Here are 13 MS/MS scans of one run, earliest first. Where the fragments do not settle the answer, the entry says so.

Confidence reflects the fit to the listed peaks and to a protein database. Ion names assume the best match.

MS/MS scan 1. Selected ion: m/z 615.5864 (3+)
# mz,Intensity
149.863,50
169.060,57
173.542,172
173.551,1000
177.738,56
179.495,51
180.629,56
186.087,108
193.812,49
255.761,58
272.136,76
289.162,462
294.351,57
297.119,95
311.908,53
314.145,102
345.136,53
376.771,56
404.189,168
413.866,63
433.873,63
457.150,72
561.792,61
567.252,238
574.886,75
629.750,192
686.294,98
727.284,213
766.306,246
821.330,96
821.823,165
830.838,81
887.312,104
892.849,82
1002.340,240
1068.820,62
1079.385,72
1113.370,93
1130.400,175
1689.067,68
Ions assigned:
| m/z | ion |
|---|---|
| 289.162 | y2+ +NR |
| 404.189 | y3+ +D |
| 567.252 | y4+ +Y |
| 727.284 | y5+ +C(+57.02) |
| 887.312 | y6+ +C(+57.02) |
| 1002.340 | y7+ +D |
| 1130.400 | y8+ +Q |
| 629.750 | y9++ +K |
| 686.294 | y10++ +L |
| 766.306 | y11++ +C(+57.02) |
| 186.087 | b2+ +AN |
| 314.145 | b3+ +Q |
| 272.136 | y2-NH3+ |
| 1113.370 | y8-NH3+ |
| 821.330 | y12-H2O++ |
| 821.823 | y12-NH3++ |
| 169.060 | b2-NH3+ |
| 297.119 | b3-NH3+ |
| 457.150 | b4-NH3+ |
Best match: ANQC(+57.02)LKQDC(+57.02)C(+57.02)YDNR, very high, 99%
Mods: carbamidomethylation on C4, carbamidomethylation on C9 and carbamidomethylation on C10; Chemical formula: C71H113N25O27S3; Intensity explained: 56%; Measured neutral mass: 1843.737 Da; Residues the ladder does not order: A1-N2, N13-R14

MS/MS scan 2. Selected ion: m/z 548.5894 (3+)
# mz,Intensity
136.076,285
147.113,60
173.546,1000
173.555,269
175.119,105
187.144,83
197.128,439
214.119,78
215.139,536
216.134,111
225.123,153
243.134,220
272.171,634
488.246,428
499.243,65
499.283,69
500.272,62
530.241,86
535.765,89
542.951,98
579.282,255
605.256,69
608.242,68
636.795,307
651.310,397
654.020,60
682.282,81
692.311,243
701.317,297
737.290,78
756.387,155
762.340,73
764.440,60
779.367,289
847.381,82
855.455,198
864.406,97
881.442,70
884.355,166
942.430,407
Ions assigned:
| m/z | ion |
|---|---|
| 175.119 | y1+ +R |
| 272.171 | y2+ +P |
| 488.246 | y4+ +SE |
| 651.310 | y5+ +Y |
| 779.367 | y6+ +Q |
| 942.430 | y7+ +Y |
| 535.765 | y8++ +K |
| 579.282 | y9++ +S |
| 636.795 | y10++ +D |
| 701.317 | y11++ +E |
| 243.134 | b2+ +EL |
| 762.340 | y6-NH3+ |
| 692.311 | y11-H2O++ |
| 225.123 | b2-H2O+ |
| 847.381 | b7-H2O+ |
| 215.139 | a2+ |
| 216.134 | internal SK |
| 136.076 | immonium Y |
Best match: ELEDSKYQYSEPR, very high, 99%
Mods: none; Chemical formula: C71H106N18O27; Intensity explained: 59%; Measured neutral mass: 1642.746 Da; Residues the ladder does not order: E1-L2, S10-E11

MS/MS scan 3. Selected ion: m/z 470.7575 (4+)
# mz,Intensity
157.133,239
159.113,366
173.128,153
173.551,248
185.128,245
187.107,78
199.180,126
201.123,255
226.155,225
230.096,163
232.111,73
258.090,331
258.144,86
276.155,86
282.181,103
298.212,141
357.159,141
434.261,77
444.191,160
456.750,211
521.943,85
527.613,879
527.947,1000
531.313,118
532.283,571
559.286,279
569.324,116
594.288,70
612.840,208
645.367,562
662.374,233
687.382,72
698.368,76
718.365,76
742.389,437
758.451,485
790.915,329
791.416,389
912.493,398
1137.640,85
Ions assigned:
| m/z | ion |
|---|---|
| 276.155 | y2+ +EK |
| 559.286 | y4+ +PW |
| 687.382 | y5+ +K |
| 912.493 | y7+ +PQ |
| 456.750 | y7++ |
| 1137.640 | y9+ +PK |
| 569.324 | y9++ |
| 612.840 | y10++ +S |
| 662.374 | y11++ +V |
| 742.389 | y12++ +C(+57.02) |
| 790.915 | y13++ +P |
| 527.613 | y13+++ |
| 201.123 | b2+ +LS |
| 258.144 | y2-H2O+ |
| 282.181 | b3-H2O+ |
| 173.128 | a2+ |
| 357.159 | internal VPC(+57.02) |
| 444.191 | internal SVPC(+57.02) |
| 527.947 | y13+++ iso1 |
| 791.416 | y13++ iso1 |
Best match: LSVPC(+57.02)VSPKPQKPWEK, very high, 99%
Mods: carbamidomethylation on C5; Chemical formula: C86H138N22O23S; Intensity explained: 56%; Measured neutral mass: 1879.001 Da; Residues the ladder does not order: L1-S2, P8-K9, P10-Q11, P13-W14, E15-K16

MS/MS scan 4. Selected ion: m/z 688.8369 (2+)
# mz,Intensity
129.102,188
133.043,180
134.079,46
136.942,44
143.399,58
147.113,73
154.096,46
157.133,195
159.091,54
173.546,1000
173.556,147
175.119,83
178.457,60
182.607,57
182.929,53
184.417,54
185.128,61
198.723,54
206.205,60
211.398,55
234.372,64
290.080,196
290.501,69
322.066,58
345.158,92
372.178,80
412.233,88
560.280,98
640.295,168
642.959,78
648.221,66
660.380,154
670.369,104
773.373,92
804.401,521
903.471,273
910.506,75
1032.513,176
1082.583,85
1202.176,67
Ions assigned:
| m/z | ion |
|---|---|
| 147.113 | y1+ +K |
| 804.401 | y7+ |
| 903.471 | y8+ +V |
| 1032.513 | y9+ +E |
| 185.128 | b2+ +AL |
| 345.158 | b3+ +C(+57.02) |
| 129.102 | y1-H2O+ |
| 157.133 | a2+ |
| 133.043 | immonium C(cam) |
Best match: ALC(+57.02)EVGC(+57.02)NVNIK, high, 90%
Mods: carbamidomethylation on C3 and carbamidomethylation on C7; Chemical formula: C56H97N17O19S2; Intensity explained: 34%; Measured neutral mass: 1375.659 Da; Residues the ladder does not order: A1-L2, G6-I11

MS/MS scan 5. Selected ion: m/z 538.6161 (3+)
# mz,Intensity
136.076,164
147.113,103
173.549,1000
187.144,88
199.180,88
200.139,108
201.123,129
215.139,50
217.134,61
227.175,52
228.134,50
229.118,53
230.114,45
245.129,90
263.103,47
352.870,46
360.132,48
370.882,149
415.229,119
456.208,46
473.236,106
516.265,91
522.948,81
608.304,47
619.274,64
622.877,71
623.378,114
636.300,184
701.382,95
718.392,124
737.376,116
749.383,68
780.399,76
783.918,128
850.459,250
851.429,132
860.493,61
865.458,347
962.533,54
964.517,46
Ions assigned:
| m/z | ion |
|---|---|
| 147.113 | y1+ +K |
| 718.392 | y6+ |
| 865.458 | y7+ +F |
| 473.236 | b4+ |
| 636.300 | b5+ +Y |
| 749.383 | b6+ +I |
| 456.208 | b4-NH3+ |
| 619.274 | b5-NH3+ |
| 608.304 | a5+ |
| 360.132 | internal NNM |
| 136.076 | immonium Y |
Best match: DKTQYIFNNMVLK, high, 90%
Mods: none; Chemical formula: C73H116N18O21S; Intensity explained: 27%; Measured neutral mass: 1612.826 Da; Residues the ladder does not order: D1-Q4, N8-L12

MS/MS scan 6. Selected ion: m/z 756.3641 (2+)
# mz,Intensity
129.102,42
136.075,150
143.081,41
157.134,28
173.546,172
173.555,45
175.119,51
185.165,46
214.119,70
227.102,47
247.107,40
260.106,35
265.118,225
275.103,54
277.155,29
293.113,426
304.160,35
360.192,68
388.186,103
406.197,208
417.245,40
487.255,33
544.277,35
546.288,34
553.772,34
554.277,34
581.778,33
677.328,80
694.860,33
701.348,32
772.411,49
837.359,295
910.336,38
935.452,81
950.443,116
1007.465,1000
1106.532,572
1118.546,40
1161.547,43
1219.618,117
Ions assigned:
| m/z | ion |
|---|---|
| 175.119 | y1+ +R |
| 304.160 | y2+ +E |
| 417.245 | y3+ +I |
| 546.288 | y4+ +E |
| 677.328 | y5+ +M |
| 837.359 | y6+ +C(+57.02) |
| 950.443 | y7+ +L |
| 1007.465 | y8+ +G |
| 1106.532 | y9+ +V |
| 553.772 | y9++ |
| 1219.618 | y10+ +I |
| 293.113 | b2+ +EY |
| 406.197 | b3+ +I |
| 275.103 | b2-H2O+ |
| 388.186 | b3-H2O+ |
| 487.255 | b4-H2O+ |
| 544.277 | b5-H2O+ |
| 265.118 | a2+ |
| 277.155 | internal YI |
| 136.075 | immonium Y |
| 554.277 | y9++ iso1 |
Best match: EYIVGLC(+57.02)MEIER, very high, 99%
Mods: carbamidomethylation on C7; Chemical formula: C65H106N16O21S2; Intensity explained: 79%; Measured neutral mass: 1510.714 Da; Residues the ladder does not order: E1-Y2
Apparently also in the isolation window: RHPYFYAPELLYYANKYNGVFQEC(+57.02)C(+57.02)QAEDK [z=5] - b5+ 701.348, y7+ 910.336, b7+ 935.452, b9+ 1161.547

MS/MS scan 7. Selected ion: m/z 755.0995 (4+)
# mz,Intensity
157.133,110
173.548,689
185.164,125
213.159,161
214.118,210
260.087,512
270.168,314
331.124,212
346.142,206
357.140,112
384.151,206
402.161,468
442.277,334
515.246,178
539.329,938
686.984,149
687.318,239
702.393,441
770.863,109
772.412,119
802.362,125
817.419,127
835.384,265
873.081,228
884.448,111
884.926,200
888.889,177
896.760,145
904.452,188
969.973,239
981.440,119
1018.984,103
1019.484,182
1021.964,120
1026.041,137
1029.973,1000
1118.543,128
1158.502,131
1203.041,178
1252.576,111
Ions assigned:
| m/z | ion |
|---|---|
| 442.277 | y4+ |
| 1021.964 | y18++ |
| 260.087 | b3+ +SGD |
| 331.124 | b4+ +A |
| 402.161 | b5+ +A |
| 515.246 | b6+ +I |
| 384.151 | b5-H2O+ |
Best match: SGDAAIVDM(+15.99)VPGKPM(+15.99)C(+57.02)VESFSDYSPLGR, low, 50%
Measured neutral mass: 3016.369 Da

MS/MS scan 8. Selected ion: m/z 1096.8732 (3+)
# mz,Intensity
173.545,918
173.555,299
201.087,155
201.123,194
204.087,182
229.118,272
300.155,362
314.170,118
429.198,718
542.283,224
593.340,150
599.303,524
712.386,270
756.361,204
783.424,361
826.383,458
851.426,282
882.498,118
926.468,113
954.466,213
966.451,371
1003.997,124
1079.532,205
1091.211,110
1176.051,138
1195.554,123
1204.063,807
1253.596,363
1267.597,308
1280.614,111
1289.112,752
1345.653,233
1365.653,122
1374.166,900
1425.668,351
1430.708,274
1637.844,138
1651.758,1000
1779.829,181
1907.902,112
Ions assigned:
| m/z | ion |
|---|---|
| 593.340 | y5+ |
| 851.426 | y7+ +EE |
| 966.451 | y8+ +D |
| 1079.532 | y9+ +I |
| 1267.597 | y11+ +GM |
| 1425.668 | y13+ +GT |
| 1651.758 | y15+ +PE |
| 826.383 | y15++ |
| 1779.829 | y16+ +Q |
| 1907.902 | y17+ +K |
| 954.466 | y17++ |
| 1003.997 | y18++ +V |
| 1204.063 | y22++ |
| 1253.596 | y23++ +V |
| 1289.112 | y24++ +A |
| 1345.653 | y25++ +I |
| 1374.166 | y26++ +G |
| 1430.708 | y27++ +I |
| 229.118 | b2+ +DL |
| 300.155 | b3+ +A |
| 429.198 | b4+ +E |
| 542.283 | b5+ +I |
| 599.303 | b6+ +G |
| 712.386 | b7+ +I |
| 783.424 | b8+ +A |
| 882.498 | b9+ +V |
| 1637.844 | b16+ |
| 1195.554 | y22-NH3++ |
| 1365.653 | y26-NH3++ |
| 201.123 | a2+ |
| 201.087 | internal AE |
| 314.170 | internal LAE |
Best match: DLAEIGIAVGNNDVKQPEGTGMIDEEFTVAR, very high, 99%
Mods: none; Chemical formula: C140H226N38O51S; Intensity explained: 84%; Measured neutral mass: 3287.598 Da; Residues the ladder does not order: D1-L2, G10-D13, P17-E18, G19-T20, G21-M22, F27-R31

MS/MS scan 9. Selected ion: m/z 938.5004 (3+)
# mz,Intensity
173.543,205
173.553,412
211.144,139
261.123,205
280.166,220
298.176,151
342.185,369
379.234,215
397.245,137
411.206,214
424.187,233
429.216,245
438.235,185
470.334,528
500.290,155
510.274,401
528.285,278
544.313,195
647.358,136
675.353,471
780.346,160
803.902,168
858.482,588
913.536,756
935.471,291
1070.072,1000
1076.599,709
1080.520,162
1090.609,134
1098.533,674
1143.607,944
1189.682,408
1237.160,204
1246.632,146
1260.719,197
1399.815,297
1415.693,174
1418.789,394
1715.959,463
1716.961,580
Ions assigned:
| m/z | ion |
|---|---|
| 470.334 | y4+ |
| 913.536 | y8+ |
| 1076.599 | y9+ +Y |
| 1189.682 | y10+ +L |
| 1260.719 | y11+ +A |
| 1418.789 | y13+ +GT |
| 1715.959 | y16+ +PSL |
| 858.482 | y16++ |
| 1070.072 | y19++ +PYY |
| 1143.607 | y20++ +F |
| 342.185 | b3+ +MPL |
| 429.216 | b4+ +S |
| 528.285 | b5+ +V |
| 675.353 | b6+ +F |
| 935.471 | b8+ +PY |
| 1098.533 | b9+ +Y |
| 411.206 | b4-H2O+ |
| 510.274 | b5-H2O+ |
| 1080.520 | b9-H2O+ |
| 500.290 | a5+ |
| 647.358 | a6+ |
| 211.144 | internal PL |
| 261.123 | internal PY |
| 280.166 | internal PLS-H2O |
| 298.176 | internal PLS |
| 397.245 | internal PLSV |
| 424.187 | internal PYY |
| 544.313 | internal PLSVF |
| 1716.961 | y16+ iso1 |
Best match: MPLSVFPYYPSLGTALYGEEKPLIK, very high, 98%
Mods: none; Chemical formula: C135H205N27O36S; Intensity explained: 83%; Measured neutral mass: 2812.479 Da; Residues the ladder does not order: M1-L3, P7-Y8, P10-L12, G13-T14, G18-K21, P22-K25

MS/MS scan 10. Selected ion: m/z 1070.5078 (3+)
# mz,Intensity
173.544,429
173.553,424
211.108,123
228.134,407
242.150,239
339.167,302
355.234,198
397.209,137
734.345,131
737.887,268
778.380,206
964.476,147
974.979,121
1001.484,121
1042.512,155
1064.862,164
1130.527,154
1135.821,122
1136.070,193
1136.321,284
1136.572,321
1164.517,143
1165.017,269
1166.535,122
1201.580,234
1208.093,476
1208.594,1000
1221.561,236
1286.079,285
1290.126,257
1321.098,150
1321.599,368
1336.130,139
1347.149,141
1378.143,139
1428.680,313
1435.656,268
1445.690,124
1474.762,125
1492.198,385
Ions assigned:
| m/z | ion |
|---|---|
| 734.345 | y7+ |
| 1164.517 | y21++ |
| 1321.098 | y24++ +AEI |
| 228.134 | b2+ +VQ |
| 211.108 | b2-NH3+ |
| 1165.017 | y21++ iso1 |
| 1321.599 | y24++ iso1 |
Best match: VQLDLAEIDLSQGAAQWYDLMDDRDKGGS, low, 60%
Measured neutral mass: 3208.502 Da

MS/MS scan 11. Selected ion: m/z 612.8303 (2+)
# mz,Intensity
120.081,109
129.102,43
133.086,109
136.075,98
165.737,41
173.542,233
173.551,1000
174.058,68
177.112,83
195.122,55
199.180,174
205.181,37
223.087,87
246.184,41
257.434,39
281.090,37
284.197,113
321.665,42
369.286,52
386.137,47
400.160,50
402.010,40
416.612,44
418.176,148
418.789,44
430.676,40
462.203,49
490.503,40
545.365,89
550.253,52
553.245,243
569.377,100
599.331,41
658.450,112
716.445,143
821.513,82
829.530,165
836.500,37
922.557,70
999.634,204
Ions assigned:
| m/z | ion |
|---|---|
| 246.184 | y2+ +VK |
| 545.365 | y5+ +SLV |
| 658.450 | y6+ +L |
| 821.513 | y7+ +Y |
| 922.557 | y8+ +T |
| 174.058 | b1+ +(+42.01)-M |
| 129.102 | y1-H2O+ |
| 386.137 | b3-H2O+ |
| 136.075 | immonium Y |
Best match: (+42.01)-METYLSLVVK, high, 90%
Mods: acetylation on the N-terminus; Chemical formula: C56H93N11O17S; Intensity explained: 15%; Measured neutral mass: 1223.646 Da; Residues the ladder does not order: S6-V8, V9-K10

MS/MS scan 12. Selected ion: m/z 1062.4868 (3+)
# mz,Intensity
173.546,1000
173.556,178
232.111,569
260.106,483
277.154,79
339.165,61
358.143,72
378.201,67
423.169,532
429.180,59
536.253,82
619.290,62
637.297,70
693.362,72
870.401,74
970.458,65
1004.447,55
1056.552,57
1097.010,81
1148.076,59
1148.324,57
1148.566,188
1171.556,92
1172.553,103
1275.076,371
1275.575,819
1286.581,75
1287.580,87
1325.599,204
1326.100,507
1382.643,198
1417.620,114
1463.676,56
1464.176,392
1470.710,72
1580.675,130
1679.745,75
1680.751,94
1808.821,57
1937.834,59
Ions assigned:
| m/z | ion |
|---|---|
| 693.362 | y5+ |
| 1171.556 | y8+ +WYE |
| 1286.581 | y9+ +D |
| 1417.620 | y10+ +M |
| 1580.675 | y11+ +Y |
| 1679.745 | y12+ +V |
| 1004.447 | y15++ +AEQ |
| 1275.076 | y20++ |
| 1325.599 | y21++ +T |
| 1463.676 | y23++ +YI |
| 260.106 | b2+ +C(+57.02)V |
| 423.169 | b3+ +Y |
| 536.253 | b4+ +I |
| 637.297 | b5+ +T |
| 619.290 | b5-H2O+ |
| 232.111 | a2+ |
| 277.154 | internal YI |
| 358.143 | internal PME |
| 378.201 | internal YIT |
| 429.180 | internal PMEA |
| 1172.553 | y8+ iso1 |
| 1275.575 | y20++ iso1 |
| 1287.580 | y9+ iso1 |
| 1326.100 | y21++ iso1 |
| 1680.751 | y12+ iso1 |
Best match: C(+57.02)VYITPMEALAEQVYMDWYEKFQDR, high, 90%
Mods: carbamidomethylation on C1; Chemical formula: C144H209N33O43S3; Intensity explained: 65%; Measured neutral mass: 3184.439 Da; Residues the ladder does not order: C1-V2, P6-L10, A11-Q13, W18-E20, K21-R25

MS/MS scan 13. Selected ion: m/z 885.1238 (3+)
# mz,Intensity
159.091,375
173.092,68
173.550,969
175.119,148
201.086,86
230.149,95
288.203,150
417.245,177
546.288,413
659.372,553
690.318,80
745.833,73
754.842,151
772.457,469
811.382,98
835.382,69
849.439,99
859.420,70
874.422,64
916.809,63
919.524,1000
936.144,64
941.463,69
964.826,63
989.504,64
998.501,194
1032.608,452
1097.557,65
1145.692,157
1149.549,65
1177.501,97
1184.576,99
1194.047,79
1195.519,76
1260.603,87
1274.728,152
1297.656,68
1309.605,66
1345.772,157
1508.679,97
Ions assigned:
| m/z | ion |
|---|---|
| 175.119 | y1+ +R |
| 288.203 | y2+ +I |
| 417.245 | y3+ +E |
| 546.288 | y4+ +E |
| 659.372 | y5+ +L |
| 772.457 | y6+ +L |
| 919.524 | y7+ +F |
| 1032.608 | y8+ +L |
| 1145.692 | y9+ +L |
| 1274.728 | y10+ +E |
| 1345.772 | y11+ +A |
| 230.149 | b2+ +TK |
| 835.382 | b7+ |
| 1195.519 | b11+ |
| 690.318 | b13++ +IA |
| 1508.679 | b14+ +E |
| 754.842 | b14++ |
| 811.382 | b15++ +L |
| 941.463 | b17++ +LF |
| 1177.501 | b11-H2O+ |
| 745.833 | b14-H2O++ |
| 859.420 | b16-NH3++ |
| 173.092 | internal AE-CO |
| 201.086 | internal AE |
Best match: TKTPEDYADSSIAELLFLLEEIR, very high, 99%
Mods: none; Chemical formula: C119H189N27O41; Intensity explained: 67%; Measured neutral mass: 2652.350 Da; Residues the ladder does not order: T1-K2, T3-Y7, A8-S11

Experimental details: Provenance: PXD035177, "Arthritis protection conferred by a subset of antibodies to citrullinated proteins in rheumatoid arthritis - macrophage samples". Derived from Mus musculus. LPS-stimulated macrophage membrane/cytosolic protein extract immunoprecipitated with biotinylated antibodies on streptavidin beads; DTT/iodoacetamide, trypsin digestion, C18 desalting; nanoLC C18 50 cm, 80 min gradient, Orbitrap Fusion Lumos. Conditions of this sample: material: macrophage protein extract; treatment: LPS stimulation overnight; dose: 500 ng/ml LPS; extract: immunoprecipitation with biotinylated monoclonal antibody. Protease for the digest: trypsin. Instrument used: Orbitrap Fusion Lumos. Fragmentation used: HCD.